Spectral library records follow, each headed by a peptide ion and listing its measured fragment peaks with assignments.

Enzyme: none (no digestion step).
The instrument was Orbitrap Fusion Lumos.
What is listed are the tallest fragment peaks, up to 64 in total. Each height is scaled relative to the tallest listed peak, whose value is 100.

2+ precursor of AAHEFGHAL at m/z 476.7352
110.071   44 [imm(H)]
115.086   5 [a2]
120.081   3 [imm(F)]
129.102   5
132.102   7 [y1]
143.081   3 [b2]
157.133   2
181.108   2 [internal AH-CO]
203.139   12 [y2]
209.103   7 [internal AH]
239.113   2 [internal HE-CO]
249.097   2 [internal HE-H2O]
262.129   7 [b3-H2O]
267.108   7 [internal HE]
280.140   18 [b3]
338.144   2 [internal AHE]
340.197   7 [y3]
342.155   6 [internal FGH]
352.665   3
381.186   2 [a4]
389.166   3
396.691   4 [y7-H2O²⁺]
397.218   5 [y4]
409.182   9 [b4]
413.192   4 [internal FGHA]
425.192   4
443.202   5
453.186   4
471.197   14 [internal HEFG]
501.219   6
514.240   3
524.224   3
528.256   2 [a5]
542.234   11
544.286   12 [y5]
556.249   3 [b5]
570.230   3
580.261   31
585.278   3 [a6]
608.256   56
613.271   22 [b6]
620.291   4
648.286   7
651.299   14
655.318   10 [y6-H2O]
673.328   19 [y6]
679.293   29
687.297   3
697.307   14
705.306   5
715.295   4
722.335   100 [a7]
750.330   88 [b7]
768.339   3
793.373   14 [a8]
810.387   71 [y7]
821.368   16 [b8]
839.379   13
863.411   2 [y8-H2O]
881.425   17 [y8]
917.423   4
934.448   4
952.460   25 [precursor]
1297.559   2
Conf.: 0.99

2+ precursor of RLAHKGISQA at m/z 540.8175
129.102   7
200.103   2 [y2-H2O]
201.086   1 [y2-NH3]
216.097   3
218.113   1 [y2]
226.154   1
288.118   1 [y3-NH3]
305.144   2 [y3]
341.229   1 [b3]
478.287   5 [b4]
478.774   1
487.287   2 [b9-H2O²⁺]
487.780   3 [b9-NH3²⁺]
495.314   1
531.811   3 [precursor-H2O²⁺]
585.381   2
603.344   2 [y6]
606.383   7 [b5]
663.402   5 [b6]
748.492   8 [a7]
776.488   13 [b7]
835.524   1 [a8]
845.508   4 [b8-H2O]
863.517   7 [b8]
880.543   4
909.593   1
945.557   1
963.582   2 [a9]
991.574   13 [b9]
1009.587   7
1035.605   2
1045.587   2
1063.599   14
1080.624   100 [precursor]
Conf.: 0.99

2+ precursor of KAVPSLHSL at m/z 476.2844
101.071   4
110.071   28 [imm(H)]
120.081   22
129.102   38
136.076   4
155.117   5
173.128   6
182.081   4
182.128   5 [b2-H2O]
183.112   14 [b2-NH3]
183.149   11
200.139   8 [b2]
201.122   3 [y2-H2O]
219.133   9 [y2]
225.098   4 [internal HS]
228.134   4
233.164   14
243.154   5
247.638   4
251.149   5 [internal LH]
269.160   7
271.212   5 [a3]
281.196   14 [b3-H2O]
282.180   6 [b3-NH3]
298.175   4 [internal PSL]
299.207   25 [b3]
308.171   4
331.097   4
338.181   8 [y3-H2O]
356.191   26 [y3]
358.707   4 [b7-NH3²⁺]
383.202   4
388.225   3
407.239   9
435.234   18 [internal PSLH]
445.229   3
469.274   4 [y4]
494.271   34
504.256   7
522.264   11 [internal PSLHS]
540.277   3
556.306   5 [y5]
559.267   7
573.288   4
596.375   25 [b6]
605.294   5
635.350   24 [y6-H2O]
653.360   100 [y6]
690.365   18
733.369   8
733.433   26 [b7]
734.345   6
734.426   7
752.429   28 [y7]
785.426   4
803.454   10
805.457   6 [y8-H2O]
820.464   13 [b8]
823.465   21 [y8]
838.400   14
838.480   8
916.523   4
933.542   10
951.565   34 [precursor]
Conf.: 0.99